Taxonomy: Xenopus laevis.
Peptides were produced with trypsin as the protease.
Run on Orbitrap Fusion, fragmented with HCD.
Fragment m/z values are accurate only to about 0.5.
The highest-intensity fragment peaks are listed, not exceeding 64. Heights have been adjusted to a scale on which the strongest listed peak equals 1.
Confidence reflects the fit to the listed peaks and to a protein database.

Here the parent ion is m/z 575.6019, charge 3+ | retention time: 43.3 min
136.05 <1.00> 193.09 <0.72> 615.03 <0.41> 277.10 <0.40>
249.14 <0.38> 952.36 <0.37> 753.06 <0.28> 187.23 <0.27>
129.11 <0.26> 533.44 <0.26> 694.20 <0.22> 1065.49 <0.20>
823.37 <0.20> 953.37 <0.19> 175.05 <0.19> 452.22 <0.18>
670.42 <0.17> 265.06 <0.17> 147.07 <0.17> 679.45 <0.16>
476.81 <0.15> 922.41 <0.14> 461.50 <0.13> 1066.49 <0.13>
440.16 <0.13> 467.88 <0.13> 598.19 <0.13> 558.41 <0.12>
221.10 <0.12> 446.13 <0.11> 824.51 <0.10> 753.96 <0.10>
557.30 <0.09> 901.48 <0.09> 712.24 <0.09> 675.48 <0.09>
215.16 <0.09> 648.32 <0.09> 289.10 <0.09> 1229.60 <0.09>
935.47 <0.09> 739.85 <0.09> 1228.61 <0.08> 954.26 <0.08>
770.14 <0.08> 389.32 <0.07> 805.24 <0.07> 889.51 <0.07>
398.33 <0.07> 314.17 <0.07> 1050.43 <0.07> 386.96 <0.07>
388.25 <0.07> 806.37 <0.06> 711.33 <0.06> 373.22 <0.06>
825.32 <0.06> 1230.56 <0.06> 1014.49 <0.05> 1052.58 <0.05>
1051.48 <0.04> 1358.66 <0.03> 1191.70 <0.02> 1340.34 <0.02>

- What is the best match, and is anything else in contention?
  GYFEYIEENKYNR
Assignment confidence: near certain
Other possibilities: none

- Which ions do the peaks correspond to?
  136.05 [Imm-Y]; 175.05 [y1]; 193.09 [a2]; 221.10 [b2]; 249.14 [b4^2]; 289.10 [y2]; 452.22 [y3]; 467.88 [y7-H2O^2]; 476.81 [y7^2]; 533.44 [y8^2]; 615.03 [y9^2]; 670.42 [y10-H2O^2]; 679.45 [y10^2]; 694.20 [y5]; 753.06 [y11^2]; 823.37 [y6]; 824.51 [y6+i]; 952.36 [y7]; 953.37 [y7+i]; 1065.49 [y8]; 1066.49 [y8+i]; 1228.61 [y9]